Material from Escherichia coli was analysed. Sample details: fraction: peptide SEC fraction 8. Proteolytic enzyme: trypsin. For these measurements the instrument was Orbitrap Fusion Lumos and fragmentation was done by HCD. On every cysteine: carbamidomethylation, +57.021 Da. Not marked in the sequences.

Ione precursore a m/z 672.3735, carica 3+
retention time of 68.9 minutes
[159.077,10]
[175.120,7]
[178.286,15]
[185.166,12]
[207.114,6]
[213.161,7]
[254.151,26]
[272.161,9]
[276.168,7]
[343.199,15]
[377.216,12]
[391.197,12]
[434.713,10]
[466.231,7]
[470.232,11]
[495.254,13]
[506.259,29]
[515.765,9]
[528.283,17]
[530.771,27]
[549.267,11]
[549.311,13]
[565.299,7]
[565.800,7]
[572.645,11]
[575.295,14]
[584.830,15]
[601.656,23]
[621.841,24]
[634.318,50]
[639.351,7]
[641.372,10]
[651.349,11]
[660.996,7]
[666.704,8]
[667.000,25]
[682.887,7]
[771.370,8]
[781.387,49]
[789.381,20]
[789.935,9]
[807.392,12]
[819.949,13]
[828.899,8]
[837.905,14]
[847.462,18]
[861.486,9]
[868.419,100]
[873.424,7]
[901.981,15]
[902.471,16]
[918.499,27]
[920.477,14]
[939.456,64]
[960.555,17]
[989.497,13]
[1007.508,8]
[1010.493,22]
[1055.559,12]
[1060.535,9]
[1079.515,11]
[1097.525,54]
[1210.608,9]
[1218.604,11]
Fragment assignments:
918.499  y8
601.656  y16(3+)
847.462  y7
960.555  b9
528.283  y9(2+)
901.981  y16(2+)
584.830  b11(2+)
549.311  b10(2+)
819.949  b15(2+)
1055.559  y9
185.166  a2
651.349  b6
572.645  y15(3+)
641.372  b12(2+)
789.935  y14(2+)
861.486  b8
666.704  parent-17(3+)
682.887  y12(2+)
639.351  y17(3+)
213.161  b2
Interpretation: VLSHDVPLVHAIVEEMVK
Match confidence: 0.99
Modifications: none
Elemental formula: C91H151N23O26S
Calculated mass: 2014.0921 Da
Precursor error: +3.2 ppm
Backbone bonds with an ion: 11 of 17
Protein: Fructoselysine 6-phosphate deglycase (frlB, P0AC00)
Protein positions: 24-41
Probable co-eluting peptide: ASLATESFISAASFQETTR (3+), giving b2 159.077, y1 175.120, b3 272.161, y2 276.168, b4 343.199, y3 377.216, y4 506.259, y5 634.318, y6 781.387, b8 807.392, y7 868.419, b9 920.477, y8 939.456, b10 1007.508, y9 1010.493, y10 1097.525, y11 1210.608